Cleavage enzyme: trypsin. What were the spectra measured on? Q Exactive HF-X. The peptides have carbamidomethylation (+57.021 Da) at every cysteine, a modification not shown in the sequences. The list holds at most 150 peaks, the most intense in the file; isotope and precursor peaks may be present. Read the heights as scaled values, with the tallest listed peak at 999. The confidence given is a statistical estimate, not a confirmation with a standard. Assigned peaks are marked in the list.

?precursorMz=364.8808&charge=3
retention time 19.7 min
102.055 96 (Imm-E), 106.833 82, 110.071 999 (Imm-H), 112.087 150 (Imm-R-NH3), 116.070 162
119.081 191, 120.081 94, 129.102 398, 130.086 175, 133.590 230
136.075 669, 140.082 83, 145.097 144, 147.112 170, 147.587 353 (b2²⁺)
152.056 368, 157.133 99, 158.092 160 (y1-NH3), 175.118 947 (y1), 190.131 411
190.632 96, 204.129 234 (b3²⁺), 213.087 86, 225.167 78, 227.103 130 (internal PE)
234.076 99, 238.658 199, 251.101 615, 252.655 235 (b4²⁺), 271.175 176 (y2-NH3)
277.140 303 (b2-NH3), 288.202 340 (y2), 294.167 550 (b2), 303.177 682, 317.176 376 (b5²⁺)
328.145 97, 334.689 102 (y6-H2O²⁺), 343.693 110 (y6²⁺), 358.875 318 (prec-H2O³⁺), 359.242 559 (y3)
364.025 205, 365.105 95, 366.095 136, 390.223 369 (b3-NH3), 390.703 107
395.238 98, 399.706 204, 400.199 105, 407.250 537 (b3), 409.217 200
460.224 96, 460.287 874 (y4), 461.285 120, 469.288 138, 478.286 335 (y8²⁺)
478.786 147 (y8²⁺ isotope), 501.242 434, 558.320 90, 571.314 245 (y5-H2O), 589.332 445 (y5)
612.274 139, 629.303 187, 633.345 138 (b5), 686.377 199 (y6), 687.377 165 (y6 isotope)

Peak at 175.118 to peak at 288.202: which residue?
The residue mass of leucine or isoleucine (L/I) is 113.084, which matches the gap of 113.084.

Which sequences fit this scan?
* HRIPETALR - 99%

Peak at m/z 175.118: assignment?
For m/z 175.118, the assignment is y1: the last residue (R), charge 1+.